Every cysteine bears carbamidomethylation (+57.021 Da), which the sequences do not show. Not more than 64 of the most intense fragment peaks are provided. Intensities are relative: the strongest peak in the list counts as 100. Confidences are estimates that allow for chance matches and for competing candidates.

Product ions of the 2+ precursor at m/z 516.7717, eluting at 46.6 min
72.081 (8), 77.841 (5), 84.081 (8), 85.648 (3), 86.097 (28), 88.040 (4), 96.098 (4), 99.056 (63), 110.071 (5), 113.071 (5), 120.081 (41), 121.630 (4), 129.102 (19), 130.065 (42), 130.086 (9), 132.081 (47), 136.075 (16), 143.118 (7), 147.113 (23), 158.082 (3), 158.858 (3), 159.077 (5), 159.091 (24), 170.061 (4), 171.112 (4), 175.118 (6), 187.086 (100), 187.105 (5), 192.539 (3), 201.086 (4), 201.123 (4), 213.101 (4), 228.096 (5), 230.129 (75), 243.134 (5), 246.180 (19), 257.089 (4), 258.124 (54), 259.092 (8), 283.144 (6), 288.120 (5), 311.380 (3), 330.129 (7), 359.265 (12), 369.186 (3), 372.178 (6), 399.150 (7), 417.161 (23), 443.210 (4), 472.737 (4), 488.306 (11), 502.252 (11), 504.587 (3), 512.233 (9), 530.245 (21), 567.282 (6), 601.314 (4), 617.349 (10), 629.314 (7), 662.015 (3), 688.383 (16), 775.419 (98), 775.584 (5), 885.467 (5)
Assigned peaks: y1+ +K = 147.11; y2+ +V = 246.18; y3+ +L = 359.27; y4+ +E = 488.31; y5+ +E = 617.35; y6+ +A = 688.38; y7+ +S = 775.42; b2+ +AW = 258.12; y1-H2O+ = 129.10; y1-NH3+ = 130.09; y8-NH3++ = 472.74; a2+ = 230.13; int SA = 159.08; int AE = 201.09; int EL = 243.13; int EE = 259.09; int SAE = 288.12; int AEE = 330.13; int EEL = 372.18; int SAEE = 417.16; int AEEL = 443.21; immonium V = 72.08; immonium K-NH3 = 84.08; immonium L/I = 86.10; immonium W = 159.09
Candidate peptides:
1. AWSAEELVK (very strong, 99%)
Modified residues: none
Formula: C47H73N11O15
Theoretical neutral mass: 1031.5288 Da
Share of listed intensity explained: 50%
Bonds covered: 7 of 8
Species: Aspergillus brasiliensis
Measured neutral mass: 1031.529 Da

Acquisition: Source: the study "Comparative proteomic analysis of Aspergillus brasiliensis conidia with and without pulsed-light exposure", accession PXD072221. This sample is of Aspergillus brasiliensis CBS 101740 origin. Experimental condition: strain: CBS 101740; material: conidia; treatment: pulsed light; dose: 1.24 J/cm2. Protease used: trypsin. Instrument of acquisition: Q Exactive HF.